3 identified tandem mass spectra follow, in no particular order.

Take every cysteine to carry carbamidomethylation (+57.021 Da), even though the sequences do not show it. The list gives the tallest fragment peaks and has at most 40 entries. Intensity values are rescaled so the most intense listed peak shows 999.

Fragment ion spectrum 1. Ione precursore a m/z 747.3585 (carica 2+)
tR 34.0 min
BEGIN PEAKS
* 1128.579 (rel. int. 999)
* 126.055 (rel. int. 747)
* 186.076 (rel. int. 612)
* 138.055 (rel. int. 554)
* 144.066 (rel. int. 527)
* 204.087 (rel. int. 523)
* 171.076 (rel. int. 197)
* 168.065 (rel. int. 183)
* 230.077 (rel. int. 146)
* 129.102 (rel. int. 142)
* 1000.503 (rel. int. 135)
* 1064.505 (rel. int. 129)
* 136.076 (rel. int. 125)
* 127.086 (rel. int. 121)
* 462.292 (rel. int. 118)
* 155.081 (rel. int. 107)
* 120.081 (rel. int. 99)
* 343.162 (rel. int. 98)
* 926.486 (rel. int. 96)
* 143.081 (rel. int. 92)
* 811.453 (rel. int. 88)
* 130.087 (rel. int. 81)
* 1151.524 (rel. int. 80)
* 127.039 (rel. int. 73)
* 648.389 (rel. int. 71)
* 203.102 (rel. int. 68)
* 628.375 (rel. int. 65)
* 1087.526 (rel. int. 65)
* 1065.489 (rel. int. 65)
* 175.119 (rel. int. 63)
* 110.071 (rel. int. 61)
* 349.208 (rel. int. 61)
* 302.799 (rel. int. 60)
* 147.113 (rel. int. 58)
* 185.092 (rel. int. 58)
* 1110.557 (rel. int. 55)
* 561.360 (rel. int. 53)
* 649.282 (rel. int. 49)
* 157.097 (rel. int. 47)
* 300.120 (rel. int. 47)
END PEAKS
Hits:
* TTDYSVLTTK plus O-linked sugar of composition HexNAc1Hex1 (+365.132 Da), site not determined, probable, 90%
Observed mass: 1492.702 Da
Matched peaks:
m/z 129.102: y1-18
m/z 130.087: y1-17
m/z 136.076: imm. Y
m/z 138.055: oxonium HexNAc fragment
m/z 144.066: oxonium HexNAc fragment
m/z 147.113: y1
m/z 168.065: oxonium HexNAc-2H2O
m/z 185.092: b2-18
m/z 186.076: oxonium HexNAc-H2O
m/z 203.102: b2
m/z 204.087: oxonium HexNAc
m/z 300.120: b3-18
m/z 349.208: y3
m/z 462.292: y4
m/z 561.360: y5
m/z 648.389: y6
m/z 649.282: b6-18
m/z 811.453: y7
m/z 926.486: y8
m/z 1128.579: Y0

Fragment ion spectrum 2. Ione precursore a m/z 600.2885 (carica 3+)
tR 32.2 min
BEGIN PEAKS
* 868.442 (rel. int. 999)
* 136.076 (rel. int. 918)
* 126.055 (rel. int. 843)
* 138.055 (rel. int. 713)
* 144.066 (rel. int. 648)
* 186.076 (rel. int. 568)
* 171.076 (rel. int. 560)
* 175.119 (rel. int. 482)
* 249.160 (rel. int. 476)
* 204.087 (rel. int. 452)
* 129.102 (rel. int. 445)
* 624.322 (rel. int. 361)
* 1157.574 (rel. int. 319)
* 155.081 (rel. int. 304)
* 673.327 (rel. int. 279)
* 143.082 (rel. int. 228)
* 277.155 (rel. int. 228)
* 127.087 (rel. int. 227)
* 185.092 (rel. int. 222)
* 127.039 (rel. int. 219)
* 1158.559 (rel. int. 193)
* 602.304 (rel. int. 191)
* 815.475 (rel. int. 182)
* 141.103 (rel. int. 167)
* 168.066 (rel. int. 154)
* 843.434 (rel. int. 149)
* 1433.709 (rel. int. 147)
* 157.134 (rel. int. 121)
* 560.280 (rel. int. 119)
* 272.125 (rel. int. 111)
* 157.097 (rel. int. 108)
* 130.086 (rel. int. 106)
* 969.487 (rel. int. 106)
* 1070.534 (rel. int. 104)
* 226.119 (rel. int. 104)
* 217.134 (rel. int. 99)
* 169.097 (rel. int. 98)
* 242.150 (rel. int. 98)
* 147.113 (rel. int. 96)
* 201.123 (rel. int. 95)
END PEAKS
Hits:
* YLSTTPFPSQHR plus O-linked sugar of composition HexNAc1Hex1 (+365.132 Da), site not determined, probable, 90%
Observed mass: 1797.844 Da
Matched peaks:
m/z 136.076: imm. Y
m/z 138.055: oxonium HexNAc fragment
m/z 144.066: oxonium HexNAc fragment
m/z 157.097: internal-PS-28
m/z 168.066: oxonium HexNAc-2H2O
m/z 175.119: y1
m/z 185.092: internal-PS
m/z 186.076: oxonium HexNAc-H2O
m/z 201.123: internal-LS
m/z 204.087: oxonium HexNAc
m/z 249.160: a2
m/z 277.155: b2
m/z 624.322: y5
m/z 868.442: y7
m/z 969.487: y8
m/z 1070.534: y9
m/z 1157.574: y10
m/z 1433.709: Y0

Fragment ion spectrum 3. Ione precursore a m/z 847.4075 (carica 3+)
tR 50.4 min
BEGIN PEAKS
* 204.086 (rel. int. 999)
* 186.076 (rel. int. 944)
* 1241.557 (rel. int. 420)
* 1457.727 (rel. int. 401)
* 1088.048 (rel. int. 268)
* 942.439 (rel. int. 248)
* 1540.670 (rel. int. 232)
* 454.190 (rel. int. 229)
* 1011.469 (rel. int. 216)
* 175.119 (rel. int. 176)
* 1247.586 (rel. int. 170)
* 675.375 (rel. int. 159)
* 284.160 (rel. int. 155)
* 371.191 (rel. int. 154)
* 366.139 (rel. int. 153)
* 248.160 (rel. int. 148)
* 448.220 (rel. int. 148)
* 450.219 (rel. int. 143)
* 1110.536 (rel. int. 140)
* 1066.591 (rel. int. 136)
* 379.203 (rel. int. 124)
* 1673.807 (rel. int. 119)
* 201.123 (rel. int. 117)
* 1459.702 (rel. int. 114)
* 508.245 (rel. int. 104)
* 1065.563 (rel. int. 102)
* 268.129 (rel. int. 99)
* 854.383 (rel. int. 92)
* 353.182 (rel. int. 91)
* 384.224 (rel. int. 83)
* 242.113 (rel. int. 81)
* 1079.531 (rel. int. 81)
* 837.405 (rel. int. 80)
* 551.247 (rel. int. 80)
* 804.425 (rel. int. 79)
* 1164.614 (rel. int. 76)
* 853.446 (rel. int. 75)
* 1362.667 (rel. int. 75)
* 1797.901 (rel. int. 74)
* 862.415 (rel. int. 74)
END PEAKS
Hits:
* LSTSLSEPIHVTESSVEMTK + O-linked sugar of composition HexNAc1Hex1 (+365.132 Da) (site open), probable, 90%
Observed mass: 2539.201 Da
Matched peaks:
m/z 186.076: oxonium HexNAc-H2O
m/z 201.123: b2
m/z 204.086: oxonium HexNAc
m/z 248.160: y2
m/z 284.160: b3-18
m/z 366.139: oxonium HexHexNAc
m/z 371.191: b4-18
m/z 379.203: y3
m/z 508.245: y4
m/z 837.405: y15^2+
m/z 1011.469: y9
m/z 1065.563: b10
m/z 1088.048: Y0^2+
m/z 1110.536: y10
m/z 1164.614: b11
m/z 1247.586: y11
m/z 1457.727: y13
m/z 1673.807: y15

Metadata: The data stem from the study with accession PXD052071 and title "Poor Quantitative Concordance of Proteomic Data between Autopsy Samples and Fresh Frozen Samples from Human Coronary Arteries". The sample material stems from Homo sapiens. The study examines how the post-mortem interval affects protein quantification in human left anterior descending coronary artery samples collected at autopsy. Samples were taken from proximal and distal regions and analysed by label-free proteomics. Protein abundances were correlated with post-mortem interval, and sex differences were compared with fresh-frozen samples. Proteins were subjected to digestion with trypsin. These are HCD spectra acquired on Q Exactive HF.